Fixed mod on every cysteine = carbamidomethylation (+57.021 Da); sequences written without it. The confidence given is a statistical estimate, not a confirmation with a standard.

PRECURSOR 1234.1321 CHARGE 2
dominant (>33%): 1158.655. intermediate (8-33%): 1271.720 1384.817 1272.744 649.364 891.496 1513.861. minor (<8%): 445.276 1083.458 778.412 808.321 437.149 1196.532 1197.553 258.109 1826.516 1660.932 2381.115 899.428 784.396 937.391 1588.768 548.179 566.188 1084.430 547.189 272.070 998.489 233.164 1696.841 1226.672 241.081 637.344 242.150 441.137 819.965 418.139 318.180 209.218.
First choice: FLQECEFEIIPAVLEGFLQGK
Probability correct: 90%
Molecular formula: C115H175N25O33S
Theoretical neutral mass: 2466.2505 Da
Precursor mass error: -0.3 ppm
Bond coverage: 9 of 20
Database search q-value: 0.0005
Organism: Nematostella vectensis
Observed mass: 2466.250 Da
Order taken from the database: F1-E6, P11-V13, G16-F17, L18-K21
Fragment assignments: 233.16 = a2, 242.15 = LQ internal, 258.11 = QE internal, 318.18 = GFL internal, 418.14 = QEC internal, 437.15 = CEF internal, 445.28 = y4, 566.19 = ECEF internal, 649.36 = y6, 778.41 = y7, 891.50 = y8, 937.39 = b7-17, 1083.46 = b8, 1158.66 = y11, 1196.53 = b9, 1271.72 = y12, 1384.82 = y13, 1513.86 = y14, 1660.93 = y15

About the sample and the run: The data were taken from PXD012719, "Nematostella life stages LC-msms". Sample from Nematostella vectensis. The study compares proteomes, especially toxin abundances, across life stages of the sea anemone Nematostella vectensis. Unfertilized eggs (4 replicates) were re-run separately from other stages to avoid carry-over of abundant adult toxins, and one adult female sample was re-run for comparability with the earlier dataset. Digestion: trypsin. The mass spectrometer used for acquisition was Q Exactive. The software merged each recognised isotope cluster into one peak at charge 1.